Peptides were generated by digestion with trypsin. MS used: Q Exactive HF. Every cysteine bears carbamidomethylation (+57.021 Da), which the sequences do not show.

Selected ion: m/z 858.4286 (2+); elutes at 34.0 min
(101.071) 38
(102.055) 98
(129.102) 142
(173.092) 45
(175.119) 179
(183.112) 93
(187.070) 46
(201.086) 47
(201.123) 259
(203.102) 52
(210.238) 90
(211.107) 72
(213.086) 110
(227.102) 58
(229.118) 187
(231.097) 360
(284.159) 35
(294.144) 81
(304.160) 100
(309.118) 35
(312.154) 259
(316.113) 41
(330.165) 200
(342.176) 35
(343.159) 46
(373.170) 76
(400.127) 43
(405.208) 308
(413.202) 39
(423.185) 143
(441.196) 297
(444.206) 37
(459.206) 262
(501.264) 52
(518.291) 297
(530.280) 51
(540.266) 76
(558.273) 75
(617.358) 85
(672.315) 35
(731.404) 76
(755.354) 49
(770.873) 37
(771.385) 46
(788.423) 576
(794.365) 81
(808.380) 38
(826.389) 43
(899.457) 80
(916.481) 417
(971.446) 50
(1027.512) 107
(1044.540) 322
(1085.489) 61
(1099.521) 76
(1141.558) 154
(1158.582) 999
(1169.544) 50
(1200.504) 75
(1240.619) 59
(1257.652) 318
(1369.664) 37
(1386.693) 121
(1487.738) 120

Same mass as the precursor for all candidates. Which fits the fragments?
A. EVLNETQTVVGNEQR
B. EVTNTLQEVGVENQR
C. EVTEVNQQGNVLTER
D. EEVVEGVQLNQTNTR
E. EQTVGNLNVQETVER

(C)
b and y ions matched in the spectrum: 3 for A, 6 for B, 18 for C, 1 for D and 2 for E.

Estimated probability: 0.99
Annotation: {"y10": 1158.582, "y7": 788.423, "y8": 916.481, "internal TE": 231.097, "y9": 1044.540, "y11": 1257.652, "y3": 405.208, "b4-H2O": 441.196, "y4": 518.291, "b4": 459.206, "a2": 201.123, "b3-H2O": 312.154, "b3": 330.165, "b2": 229.118, "y1": 175.119, "y10-NH3": 1141.558, "y12": 1386.693, "y13": 1487.738, "internal TE-H2O": 213.086, "y9-NH3": 1027.512, "y2": 304.160, "a1": 102.055, "y5": 617.358, "y8-NH3": 899.457, "y6": 731.404, "b5-H2O": 540.266, "b5": 558.273, "b2-H2O": 211.107, "y11-NH3": 1240.619, "internal TE-CO": 203.102, "y4-NH3": 501.264, "a5": 530.280, "internal EVN": 343.159, "Imm-Q": 101.071, "internal TEVN": 444.206, "y12-NH3": 1369.664, "internal VNQ": 342.176, "b6": 672.315}